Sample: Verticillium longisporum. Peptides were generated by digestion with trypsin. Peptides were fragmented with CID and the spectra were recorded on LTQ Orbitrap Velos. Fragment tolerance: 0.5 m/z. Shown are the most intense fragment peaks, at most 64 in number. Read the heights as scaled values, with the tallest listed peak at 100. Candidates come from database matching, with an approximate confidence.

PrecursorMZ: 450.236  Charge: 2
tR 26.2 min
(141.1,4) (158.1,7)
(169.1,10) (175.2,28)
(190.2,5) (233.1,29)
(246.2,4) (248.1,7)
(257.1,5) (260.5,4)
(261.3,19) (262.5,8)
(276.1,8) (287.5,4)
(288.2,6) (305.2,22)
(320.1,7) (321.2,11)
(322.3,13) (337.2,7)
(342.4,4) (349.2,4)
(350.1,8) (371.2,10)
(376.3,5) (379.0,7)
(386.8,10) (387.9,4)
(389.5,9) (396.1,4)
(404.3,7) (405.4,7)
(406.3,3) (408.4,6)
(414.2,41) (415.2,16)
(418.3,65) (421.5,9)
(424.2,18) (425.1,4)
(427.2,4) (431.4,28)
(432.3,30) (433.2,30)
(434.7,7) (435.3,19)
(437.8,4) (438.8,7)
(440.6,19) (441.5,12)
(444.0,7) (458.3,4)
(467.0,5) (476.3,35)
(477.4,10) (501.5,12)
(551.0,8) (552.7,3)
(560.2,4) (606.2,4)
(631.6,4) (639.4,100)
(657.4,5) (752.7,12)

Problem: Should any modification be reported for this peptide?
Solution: Yes, it bears oxidation on M1.

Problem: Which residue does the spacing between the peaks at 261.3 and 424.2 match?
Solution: The gap is 162.9, which matches tyrosine (Y), residue mass 163.1.

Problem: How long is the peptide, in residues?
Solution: A total of 7 residues.

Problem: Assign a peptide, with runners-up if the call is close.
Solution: M(ox)LYSLTR
Assignment confidence: 0.99

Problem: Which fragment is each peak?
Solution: y1-NH3 158.1; y1 175.2; a2 233.1; b2 261.3; b3 424.2; b3 13C 425.1; y4-H2O 458.3; y4 476.3; y4 13C 477.4; y5 639.4

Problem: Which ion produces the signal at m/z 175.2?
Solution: m/z 175.2 is identified as y1, representing the last residue (R), charge 1+.

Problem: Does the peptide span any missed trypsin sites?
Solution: There are none.

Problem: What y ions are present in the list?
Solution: y1, y4 and y5.